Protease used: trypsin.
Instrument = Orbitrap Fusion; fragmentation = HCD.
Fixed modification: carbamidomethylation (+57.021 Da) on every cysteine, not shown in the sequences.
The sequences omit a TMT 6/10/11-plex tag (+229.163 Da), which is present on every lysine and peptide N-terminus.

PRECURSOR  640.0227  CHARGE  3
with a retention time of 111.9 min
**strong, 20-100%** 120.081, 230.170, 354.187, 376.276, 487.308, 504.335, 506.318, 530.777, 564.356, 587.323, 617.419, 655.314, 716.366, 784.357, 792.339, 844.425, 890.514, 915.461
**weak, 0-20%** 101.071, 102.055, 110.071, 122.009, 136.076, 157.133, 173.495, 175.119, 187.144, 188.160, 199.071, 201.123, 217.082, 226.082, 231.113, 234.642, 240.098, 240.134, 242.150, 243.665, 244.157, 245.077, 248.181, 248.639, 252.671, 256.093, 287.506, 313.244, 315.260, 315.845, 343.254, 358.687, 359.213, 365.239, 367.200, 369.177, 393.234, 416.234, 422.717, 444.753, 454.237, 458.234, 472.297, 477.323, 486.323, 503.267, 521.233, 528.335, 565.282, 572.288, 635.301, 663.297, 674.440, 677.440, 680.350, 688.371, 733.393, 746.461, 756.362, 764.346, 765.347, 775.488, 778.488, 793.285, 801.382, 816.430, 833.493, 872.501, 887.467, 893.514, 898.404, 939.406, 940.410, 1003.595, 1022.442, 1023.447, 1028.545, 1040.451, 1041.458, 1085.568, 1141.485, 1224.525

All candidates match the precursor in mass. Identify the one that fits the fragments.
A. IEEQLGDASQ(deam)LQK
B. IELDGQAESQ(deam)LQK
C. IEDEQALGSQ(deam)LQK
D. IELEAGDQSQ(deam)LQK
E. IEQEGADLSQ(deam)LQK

Answer: C, IEDEQALGSQ(deam)LQK. Number of matched b and y ions: 9 for A, 9 for B, 16 for C, 9 for D and 9 for E.

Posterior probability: 0.99
Matched peaks: Imm-Q = 101.071; Imm-E = 102.055; int(SQ(deam)-H2O) = 199.071; int(SQ(deam)) = 217.082; whole tag = 230.170; int(LQ) = 242.150; y(2)-NH3^2+ = 244.157; int(ED) = 245.077; y(2)^2+ = 252.671; a(1) = 315.260; b(1) = 343.254; y(1) = 376.276; b(2) = 472.297; y(2)-H2O = 486.323; y(2)-NH3 = 487.308; y(2) = 504.335; b(3) = 587.323; y(3) = 617.419; a(4) = 688.371; b(4) = 716.366; y(4) = 746.461; a(5) = 816.430; y(5) = 833.493; b(5) = 844.425; y(6)-H2O = 872.501; a(6) = 887.467; y(6) = 890.514; b(6) = 915.461; y(7) = 1003.595; b(7) = 1028.545; b(8) = 1085.568